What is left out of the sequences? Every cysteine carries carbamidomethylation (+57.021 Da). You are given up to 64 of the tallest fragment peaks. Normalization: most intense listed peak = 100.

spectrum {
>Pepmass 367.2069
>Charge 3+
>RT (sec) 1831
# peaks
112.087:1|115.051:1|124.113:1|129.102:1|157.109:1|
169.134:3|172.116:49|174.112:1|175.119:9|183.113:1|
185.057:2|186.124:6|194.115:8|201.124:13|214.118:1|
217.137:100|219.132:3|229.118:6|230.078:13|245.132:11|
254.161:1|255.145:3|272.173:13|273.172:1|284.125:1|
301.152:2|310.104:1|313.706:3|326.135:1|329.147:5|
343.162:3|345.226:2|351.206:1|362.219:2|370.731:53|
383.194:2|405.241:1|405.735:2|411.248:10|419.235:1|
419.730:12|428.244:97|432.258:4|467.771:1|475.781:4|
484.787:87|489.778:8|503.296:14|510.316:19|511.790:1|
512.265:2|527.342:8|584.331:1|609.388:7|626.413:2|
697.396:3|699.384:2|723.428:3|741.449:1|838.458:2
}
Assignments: {"112.09": "imm R-NH3", "157.11": "y1-H2O", "175.12": "y1", "186.12": "NV-CO internal", "201.12": "LN[+0.9840]-CO internal", "214.12": "NV internal", "217.14": "a2", "229.12": "LN[+0.9840] internal", "230.08": "N[+0.9840]N internal", "245.13": "b2", "254.16": "y2-H2O", "255.15": "y2-NH3", "272.17": "y2", "313.71": "y5++", "329.15": "N[+0.9840]NV internal", "343.16": "LN[+0.9840]N internal", "362.22": "y6-NH3++", "370.73": "y6++", "411.25": "y3-NH3", "419.73": "y7-NH3++", "428.24": "y7++", "484.79": "y8++", "510.32": "y4-NH3", "527.34": "y4", "609.39": "y5-NH3", "626.41": "y5", "723.43": "y6-NH3", "838.46": "y7-NH3"}
Proposed sequence: MLN[+0.9840]NVVRPR
Certainty: confident, 99%
Also possible: none found
Calculated mass: 1098.5968 Da
Matched intensity: 79%
Organism: Homo sapiens
Observed mass: 1098.599 Da

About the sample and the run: The sample material stems from Homo sapiens. Fragmentation was done with HCD.